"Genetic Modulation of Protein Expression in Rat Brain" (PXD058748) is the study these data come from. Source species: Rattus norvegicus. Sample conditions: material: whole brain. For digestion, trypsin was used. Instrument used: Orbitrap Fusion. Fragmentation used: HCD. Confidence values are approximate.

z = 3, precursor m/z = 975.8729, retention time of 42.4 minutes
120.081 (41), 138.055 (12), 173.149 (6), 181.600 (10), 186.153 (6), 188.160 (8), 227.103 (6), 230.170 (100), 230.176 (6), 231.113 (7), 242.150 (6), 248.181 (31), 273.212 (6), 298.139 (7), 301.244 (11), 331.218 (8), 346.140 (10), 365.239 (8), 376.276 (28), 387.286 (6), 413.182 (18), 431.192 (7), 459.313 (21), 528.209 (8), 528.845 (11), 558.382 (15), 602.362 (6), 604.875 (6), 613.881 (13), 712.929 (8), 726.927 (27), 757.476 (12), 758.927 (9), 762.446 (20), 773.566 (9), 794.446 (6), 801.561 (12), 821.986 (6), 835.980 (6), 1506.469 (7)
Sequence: (tmt)-TLK(tmt)PGTM(ox)SPEAFLQEAQVM(ox)K(tmt), high, 90%
Modified residues: a TMT 6/10/11-plex tag on the N-terminus, a TMT 6/10/11-plex tag on K3, oxidation on M7, oxidation on M19 and a TMT 6/10/11-plex tag on K20
Elemental formula: C121[13C]12H220N27[15N]3O38S2
Calculated monoisotopic mass: 2924.5960 Da
Precursor error: +0.3 ppm
Explained intensity: 52%
Cleavages seen: 7 of 19
Interpreted peaks:
tag ion 230.170
Imm-F 120.081
y1 376.276
y2-CH4SO 459.313
y3-CH4SO 558.382
y5-CH4SO 757.476
b3 801.561
b6(2+) 528.845
b10(2+) 758.927
a3 773.566
b1 331.218
int. PEA 298.139
b7(2+) 602.362
b11(2+) 794.446